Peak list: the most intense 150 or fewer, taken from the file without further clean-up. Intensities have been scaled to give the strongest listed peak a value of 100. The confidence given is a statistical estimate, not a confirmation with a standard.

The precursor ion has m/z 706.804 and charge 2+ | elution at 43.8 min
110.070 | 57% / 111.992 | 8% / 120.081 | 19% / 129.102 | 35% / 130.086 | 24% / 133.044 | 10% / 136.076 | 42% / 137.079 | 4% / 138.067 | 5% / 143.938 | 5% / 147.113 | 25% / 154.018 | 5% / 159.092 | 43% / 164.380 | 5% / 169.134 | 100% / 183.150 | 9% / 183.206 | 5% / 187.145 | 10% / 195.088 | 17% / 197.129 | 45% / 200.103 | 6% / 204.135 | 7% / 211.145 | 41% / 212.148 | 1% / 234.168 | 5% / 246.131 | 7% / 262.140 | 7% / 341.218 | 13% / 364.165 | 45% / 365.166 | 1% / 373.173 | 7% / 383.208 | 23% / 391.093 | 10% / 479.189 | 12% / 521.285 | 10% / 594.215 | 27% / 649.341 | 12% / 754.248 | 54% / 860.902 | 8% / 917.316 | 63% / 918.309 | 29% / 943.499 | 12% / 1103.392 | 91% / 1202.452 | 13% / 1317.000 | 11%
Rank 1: IPVWYC[+57.0215]DDC[+57.0215]GK
How sure: 99%
Modifications: carbamidomethylation on C6 and carbamidomethylation on C9
Formula: C62H89N15O19S2
Theoretical neutral mass: 1411.5901 Da
Share of listed intensity explained: 73%
Cleavages seen: 9 of 10
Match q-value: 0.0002
From protein: Valine--tRNA ligase (valS, S5ZS75)
Residues: 427-437
Neutral mass: 1411.593 Da
Fragment annotation:
internal PV-CO: 169.134
y8: 1103.392
y7: 917.316
y6: 754.248
y3: 364.165
internal PV: 197.129
immonium W: 159.092
immonium Y: 136.076
b2: 211.145
y1-H2O: 129.102
y5: 594.215
y1: 147.113
y1-NH3: 130.086
internal PVW: 383.208
y9: 1202.452
y4: 479.189
immonium C(cam): 133.044
internal C[+57.0215]DD: 391.093
a2: 183.150
y2: 204.135
immonium Y isotope: 137.079
b2 isotope: 212.148
y3 isotope: 365.166

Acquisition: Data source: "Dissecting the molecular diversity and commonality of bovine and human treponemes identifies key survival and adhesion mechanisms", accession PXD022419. The sample: organism: Treponema pedis; material: cell pellet. Proteolysis was carried out with trypsin. Data acquired on Q Exactive.